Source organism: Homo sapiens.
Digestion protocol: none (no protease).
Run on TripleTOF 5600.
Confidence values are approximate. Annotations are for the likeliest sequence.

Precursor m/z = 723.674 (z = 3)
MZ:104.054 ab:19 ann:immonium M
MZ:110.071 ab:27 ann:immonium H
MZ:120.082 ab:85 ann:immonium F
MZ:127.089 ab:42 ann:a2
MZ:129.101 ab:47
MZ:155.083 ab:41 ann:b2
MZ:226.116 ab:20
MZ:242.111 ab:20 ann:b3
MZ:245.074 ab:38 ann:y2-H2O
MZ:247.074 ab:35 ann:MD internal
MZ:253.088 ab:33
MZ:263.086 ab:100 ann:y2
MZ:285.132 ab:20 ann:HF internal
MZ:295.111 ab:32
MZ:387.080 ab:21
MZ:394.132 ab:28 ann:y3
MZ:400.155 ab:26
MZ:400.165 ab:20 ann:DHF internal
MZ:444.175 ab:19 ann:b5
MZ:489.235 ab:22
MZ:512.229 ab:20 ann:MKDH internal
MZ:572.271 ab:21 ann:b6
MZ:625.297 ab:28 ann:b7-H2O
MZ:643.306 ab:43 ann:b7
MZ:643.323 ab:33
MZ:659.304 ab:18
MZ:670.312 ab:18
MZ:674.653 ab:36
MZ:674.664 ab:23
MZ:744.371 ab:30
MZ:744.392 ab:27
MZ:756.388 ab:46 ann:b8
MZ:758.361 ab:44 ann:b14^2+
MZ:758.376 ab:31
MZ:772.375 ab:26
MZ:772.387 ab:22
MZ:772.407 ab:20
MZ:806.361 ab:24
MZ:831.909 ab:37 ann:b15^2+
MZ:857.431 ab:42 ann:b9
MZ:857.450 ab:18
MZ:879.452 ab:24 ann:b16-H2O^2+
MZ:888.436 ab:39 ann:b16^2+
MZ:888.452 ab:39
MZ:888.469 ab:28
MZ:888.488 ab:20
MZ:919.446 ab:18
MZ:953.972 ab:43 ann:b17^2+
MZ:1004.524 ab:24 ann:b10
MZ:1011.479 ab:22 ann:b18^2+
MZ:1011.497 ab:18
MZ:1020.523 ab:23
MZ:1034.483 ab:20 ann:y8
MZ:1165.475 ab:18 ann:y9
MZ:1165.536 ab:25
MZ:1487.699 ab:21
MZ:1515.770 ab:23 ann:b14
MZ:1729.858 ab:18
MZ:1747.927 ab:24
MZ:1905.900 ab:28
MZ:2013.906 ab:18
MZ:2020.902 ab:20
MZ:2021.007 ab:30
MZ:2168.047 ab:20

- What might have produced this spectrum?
  GPSSDKALTFMKDHFLMDE - confident

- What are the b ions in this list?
  b2, b3, b5, b6, b7, b8, b9, b10, b14, b15, b16, b17 and b18.

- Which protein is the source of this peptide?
  Semaphorin-4A (SEMA4A, Q9H3S1), residues 382 to 400.